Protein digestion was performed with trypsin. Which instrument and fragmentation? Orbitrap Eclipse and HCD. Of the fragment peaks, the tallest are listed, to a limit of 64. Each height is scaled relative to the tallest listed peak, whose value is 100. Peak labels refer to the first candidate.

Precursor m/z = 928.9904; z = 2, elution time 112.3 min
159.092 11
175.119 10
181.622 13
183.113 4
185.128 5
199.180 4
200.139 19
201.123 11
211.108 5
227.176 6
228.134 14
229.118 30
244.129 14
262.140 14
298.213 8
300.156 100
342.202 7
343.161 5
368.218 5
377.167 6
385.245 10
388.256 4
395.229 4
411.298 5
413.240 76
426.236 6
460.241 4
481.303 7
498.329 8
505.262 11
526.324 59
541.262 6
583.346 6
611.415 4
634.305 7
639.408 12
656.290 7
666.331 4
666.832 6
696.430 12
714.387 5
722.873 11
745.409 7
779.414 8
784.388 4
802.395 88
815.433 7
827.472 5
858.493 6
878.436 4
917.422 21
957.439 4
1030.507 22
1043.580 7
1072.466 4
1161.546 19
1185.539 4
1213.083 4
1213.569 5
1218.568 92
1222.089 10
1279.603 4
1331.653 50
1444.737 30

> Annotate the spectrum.
262.140: y2
377.167: y3
505.262: y4
634.305: y5
802.395: y7
917.422: y8
1030.507: y9
1161.546: y10
1218.568: y11
1331.653: y12
666.331: y12(2+)
1444.737: y13
722.873: y13(2+)
779.414: y14(2+)
229.118: b2
300.156: b3
413.240: b4
526.324: b5
639.408: b6
696.430: b7
827.472: b8
244.129: y2-18
784.388: y7-18
211.108: b2-18
395.229: b4-18
201.123: a2
385.245: a4
498.329: a5
611.415: a6
185.128: LA internal
199.180: IL-28 internal
227.176: IL internal
298.213: LAI internal
411.298: LAIL internal
426.236: PAEK internal
541.262: PAEKD internal
656.290: PAEKDD internal
666.832: y12(2+) M+1

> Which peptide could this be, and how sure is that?
1. DLAILLGMLDPAEKDDK (prob. 99%)

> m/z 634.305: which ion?
m/z 634.305 is labelled y5, which refers to the last 5 residues (EKDDK), charge 1+.